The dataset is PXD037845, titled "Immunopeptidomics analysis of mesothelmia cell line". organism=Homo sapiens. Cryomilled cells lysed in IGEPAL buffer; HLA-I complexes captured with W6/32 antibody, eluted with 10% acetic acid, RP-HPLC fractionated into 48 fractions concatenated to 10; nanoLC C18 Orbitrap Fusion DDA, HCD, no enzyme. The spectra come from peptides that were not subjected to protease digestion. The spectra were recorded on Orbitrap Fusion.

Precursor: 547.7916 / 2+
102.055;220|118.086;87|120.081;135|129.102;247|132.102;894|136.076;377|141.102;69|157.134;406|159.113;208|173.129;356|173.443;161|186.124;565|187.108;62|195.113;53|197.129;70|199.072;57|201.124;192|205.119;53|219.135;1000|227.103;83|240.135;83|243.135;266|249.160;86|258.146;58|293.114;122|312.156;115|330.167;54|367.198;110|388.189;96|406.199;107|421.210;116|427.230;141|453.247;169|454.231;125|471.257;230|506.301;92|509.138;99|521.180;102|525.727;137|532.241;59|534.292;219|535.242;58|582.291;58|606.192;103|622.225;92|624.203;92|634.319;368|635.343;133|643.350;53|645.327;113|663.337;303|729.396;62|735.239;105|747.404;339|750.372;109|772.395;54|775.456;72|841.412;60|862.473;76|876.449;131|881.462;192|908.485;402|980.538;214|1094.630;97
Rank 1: NVKEYLESL, secure
Modified residues: none
Precursor mass error: +2.8 ppm
Explained intensity: 56%
Organism: Homo sapiens
Precursor neutral mass: 1093.569 Da
Annotation:
ion	m/z
y2	219.135
y1	132.102
a2	186.124
Imm-Y	136.076
b5	634.319
b6	747.404
internal-LE	243.135
b4	471.257
Imm-E	102.055
internal-KEYL	534.292
y8	980.538
y7	881.462
y2-H2O	201.124
b4-H2O	453.247
b7	876.449
b4-NH3	454.231
internal-EY	293.114
internal-KEY	421.210
internal-EYL	406.199
internal-EYL-H2O	388.189
internal-KE-H2O	240.135
b6-H2O	729.396
internal-KE	258.146
internal-EYLE	535.242
y3-H2O	330.167